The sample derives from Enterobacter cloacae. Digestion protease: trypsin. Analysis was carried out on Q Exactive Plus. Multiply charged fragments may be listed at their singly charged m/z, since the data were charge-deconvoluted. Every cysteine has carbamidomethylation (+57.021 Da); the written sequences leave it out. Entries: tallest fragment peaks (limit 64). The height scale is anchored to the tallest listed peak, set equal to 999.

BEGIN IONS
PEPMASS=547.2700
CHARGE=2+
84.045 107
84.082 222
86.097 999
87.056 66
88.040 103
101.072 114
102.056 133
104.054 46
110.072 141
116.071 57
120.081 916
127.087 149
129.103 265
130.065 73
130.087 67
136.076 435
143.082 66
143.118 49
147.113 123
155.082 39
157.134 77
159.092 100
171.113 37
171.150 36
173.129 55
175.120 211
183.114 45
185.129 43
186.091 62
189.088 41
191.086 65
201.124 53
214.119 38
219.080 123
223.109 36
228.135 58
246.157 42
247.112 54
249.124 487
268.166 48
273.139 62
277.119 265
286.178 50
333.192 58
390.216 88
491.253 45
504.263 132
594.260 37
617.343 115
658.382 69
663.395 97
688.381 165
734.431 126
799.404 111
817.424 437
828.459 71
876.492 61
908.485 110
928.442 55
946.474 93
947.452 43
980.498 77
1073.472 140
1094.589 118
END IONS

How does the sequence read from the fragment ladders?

Precursor: m/z 547.2700; charge: 2+; neutral mass: 1092.525 Da.

y ions in order from the C-terminus, measured from water plus a proton (19.018):
y1 147.113: +128.095 = K
y2 333.192: +186.079 = W
y3 390.216: +57.024 = G
y4 504.263: +114.047 = N
y5 617.343: +113.080 = L/I
y6 688.381: +71.038 = A
y7 817.424: +129.043 = E
y8 946.474: +129.050 = E
The gap from the last y ion to the whole peptide (MH+) is 147.06, which corresponds to F

FEEALNGWK is the matched peptide, and its calculated mass is 1092.524 Da. These steps cannot tell L from I.

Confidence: 0.99
Ion assignments:
- 147.113: y1
- 333.192: y2
- 390.216: y3
- 504.263: y4
- 617.343: y5
- 688.381: y6
- 817.424: y7
- 946.474: y8
- 277.119: b2
- 129.103: y1-H2O
- 130.087: y1-NH3
- 249.124: a2
- 157.134: int. AL-CO
- 185.129: int. AL
- 228.135: int. LN
- 84.045: Imm-E-H2O
- 84.082: Imm-K-NH3
- 86.097: Imm-L/I
- 87.056: Imm-N
- 102.056: Imm-E
- 120.081: Imm-F
- 159.092: Imm-W